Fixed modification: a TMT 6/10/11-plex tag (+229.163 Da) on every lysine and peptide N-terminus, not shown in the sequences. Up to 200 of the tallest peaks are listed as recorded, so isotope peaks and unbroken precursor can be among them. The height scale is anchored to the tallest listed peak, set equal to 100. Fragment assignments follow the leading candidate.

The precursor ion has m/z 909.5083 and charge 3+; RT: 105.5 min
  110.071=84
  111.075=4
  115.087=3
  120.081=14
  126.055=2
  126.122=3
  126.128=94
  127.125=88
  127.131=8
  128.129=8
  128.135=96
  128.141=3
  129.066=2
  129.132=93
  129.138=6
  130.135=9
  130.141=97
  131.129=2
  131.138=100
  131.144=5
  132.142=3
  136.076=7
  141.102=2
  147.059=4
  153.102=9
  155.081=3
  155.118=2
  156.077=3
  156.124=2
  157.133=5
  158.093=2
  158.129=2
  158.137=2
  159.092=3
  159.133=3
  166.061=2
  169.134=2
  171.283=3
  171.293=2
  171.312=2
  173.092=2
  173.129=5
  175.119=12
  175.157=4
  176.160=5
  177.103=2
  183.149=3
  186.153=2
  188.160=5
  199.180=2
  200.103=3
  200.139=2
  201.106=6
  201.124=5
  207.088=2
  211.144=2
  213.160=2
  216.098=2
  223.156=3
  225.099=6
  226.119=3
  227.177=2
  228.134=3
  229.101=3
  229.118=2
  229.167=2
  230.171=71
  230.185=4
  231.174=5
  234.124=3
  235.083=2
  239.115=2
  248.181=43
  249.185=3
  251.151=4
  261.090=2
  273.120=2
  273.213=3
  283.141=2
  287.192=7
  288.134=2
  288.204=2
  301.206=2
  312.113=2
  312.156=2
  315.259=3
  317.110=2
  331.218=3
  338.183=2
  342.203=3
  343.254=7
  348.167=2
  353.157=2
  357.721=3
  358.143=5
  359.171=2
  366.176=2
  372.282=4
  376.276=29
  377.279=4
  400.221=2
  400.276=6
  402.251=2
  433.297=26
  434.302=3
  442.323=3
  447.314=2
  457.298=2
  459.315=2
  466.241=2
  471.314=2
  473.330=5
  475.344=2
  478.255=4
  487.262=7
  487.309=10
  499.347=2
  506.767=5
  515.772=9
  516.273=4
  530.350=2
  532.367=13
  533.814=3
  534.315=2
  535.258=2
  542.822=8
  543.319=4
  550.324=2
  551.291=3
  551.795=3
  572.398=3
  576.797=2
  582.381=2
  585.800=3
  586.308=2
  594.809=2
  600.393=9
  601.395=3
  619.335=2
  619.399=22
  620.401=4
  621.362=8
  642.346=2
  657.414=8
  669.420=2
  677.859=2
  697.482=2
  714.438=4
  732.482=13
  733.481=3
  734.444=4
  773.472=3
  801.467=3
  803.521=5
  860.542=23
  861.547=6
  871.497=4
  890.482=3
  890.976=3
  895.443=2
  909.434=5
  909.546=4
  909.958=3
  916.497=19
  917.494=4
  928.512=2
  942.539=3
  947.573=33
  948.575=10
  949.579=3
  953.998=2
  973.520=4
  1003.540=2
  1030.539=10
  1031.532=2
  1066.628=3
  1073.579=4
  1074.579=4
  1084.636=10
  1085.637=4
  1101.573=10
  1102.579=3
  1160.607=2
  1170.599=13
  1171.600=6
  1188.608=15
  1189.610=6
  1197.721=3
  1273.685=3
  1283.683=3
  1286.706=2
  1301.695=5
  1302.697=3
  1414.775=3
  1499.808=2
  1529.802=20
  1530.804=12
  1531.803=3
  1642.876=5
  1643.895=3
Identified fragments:
y1 +K: 376.276
y2 +G: 433.297
y3 +V: 532.367
y4 +S: 619.399
y5 +L: 732.482
y6 +A: 803.521
y7 +G: 860.542
y8 +S: 947.573
y9 +H: 1084.636
y9^2: 542.822
y10 +L: 1197.721
b1 +G: 287.192
b2 +L: 400.276
b3 +S: 487.309
b4 +L: 600.393
b5 +G: 657.414
b6 +G: 714.438
b7 +S: 801.467
b8 +D: 916.497
b9 +G: 973.520
b10 +G: 1030.539
b11 +A: 1101.573
b12 +S: 1188.608
b13 +I: 1301.695
b14 +L: 1414.775
b15 +D: 1529.802
b16 +L: 1642.876
b17^2 +H: 890.482
y9-H2O: 1066.628
y9-H2O^2: 533.814
b4-H2O: 582.381
b12-H2O: 1170.599
b13-H2O: 1283.683
a2: 372.282
a3: 459.315
a4: 572.398
a7: 773.472
a11: 1073.579
a12: 1160.607
internal GA: 129.066
internal LS-CO: 173.129
internal IL-CO: 199.180
internal LS: 201.124
internal HS-H2O: 207.088
internal GAS: 216.098
internal LH-CO: 223.156
internal HS: 225.099
internal IL: 227.177
internal LGG: 228.134
internal LD: 229.118
internal LH: 251.151
internal GGAS: 273.120
internal GGSD: 317.110
internal LHS: 338.183
internal ILD: 342.203
internal HSGA: 353.157
internal DLH: 366.176
immonium H: 110.071
tag ion: 230.171
tag reporter: 126.122
tag reporter: 126.128
tag reporter: 127.125
tag reporter: 127.131
tag reporter: 128.129
tag reporter: 128.135
tag reporter: 128.141
tag reporter: 129.132
tag reporter: 129.138
tag reporter: 130.135
tag reporter: 130.141
tag reporter: 131.138
tag reporter: 131.144
immonium H+i: 111.075
tag reporter+i: 132.142
tag ion+i: 231.174
y1+i: 377.279
y2+i: 434.302
y9-H2O^2+i: 534.315
y9^2+i: 543.319
b4+i: 601.395
y4+i: 620.401
y5+i: 733.481
y7+i: 861.547
b17^2+i: 890.976
b8+i: 917.494
y8+i: 948.575
y8+2i: 949.579
a11+i: 1074.579
y9+i: 1085.637
b11+i: 1102.579
b12-H2O+i: 1171.600
b12+i: 1189.610
b13+i: 1302.697
b15+i: 1530.804
b15+2i: 1531.803
Candidate sequences:
1. GLSLGGSDGGASILDLHSGALSVGK: almost certain, 99%
Chemical formula: C112[13C]8H202N30[15N]2O39; Explained intensity: 77%; Cleavages seen: 24 of 24; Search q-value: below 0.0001; From protein: 2-oxoglutarate and iron-dependent oxygenase domain-containing protein 3 (OGFOD3, Q6PK18); Residues: 132-156

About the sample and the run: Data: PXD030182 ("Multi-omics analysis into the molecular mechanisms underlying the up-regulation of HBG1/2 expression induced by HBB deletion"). The biological source of the sample is Homo sapiens. The sample: strain: HUDEP2; material: cells; mixed conditions: wild type and HBB knockout. Enzymatic digestion was performed using trypsin. Data were collected with HCD fragmentation on LTQ Orbitrap.